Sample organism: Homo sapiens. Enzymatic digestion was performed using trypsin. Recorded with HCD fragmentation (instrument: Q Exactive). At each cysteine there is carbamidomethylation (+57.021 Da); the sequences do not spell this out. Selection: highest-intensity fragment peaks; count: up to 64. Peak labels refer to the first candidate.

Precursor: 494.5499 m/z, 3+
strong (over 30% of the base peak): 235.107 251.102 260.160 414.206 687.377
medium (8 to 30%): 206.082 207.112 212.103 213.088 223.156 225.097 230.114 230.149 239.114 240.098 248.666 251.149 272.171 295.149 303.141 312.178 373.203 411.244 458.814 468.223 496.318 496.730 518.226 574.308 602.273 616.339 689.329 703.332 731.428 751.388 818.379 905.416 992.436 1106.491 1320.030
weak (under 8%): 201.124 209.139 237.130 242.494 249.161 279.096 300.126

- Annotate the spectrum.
    312.178 y2 +HR
  411.244 y3 +V
  574.308 y4 +Y
  689.329 y5 +D
  818.379 y6 +E
  905.416 y7 +S
  992.436 y8 +S
  496.730 y8^2
  1106.491 y9 +N
  602.273 y10^2 +P
  279.096 b2 +DY
  295.149 y2-NH3
  251.102 a2

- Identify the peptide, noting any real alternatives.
    DYPNSSEDYVHR (confidence 99%)

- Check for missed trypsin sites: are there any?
  None.

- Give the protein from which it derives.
  Probable ATP-dependent RNA helicase DDX17 (DDX17, Q92841), residues 494 to 505.

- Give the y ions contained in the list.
  y2, y3, y4, y5, y6, y7, y8, y9 and y10.

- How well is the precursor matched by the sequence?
  Calculated m/z 494.5479 implies an error of +4.0 ppm.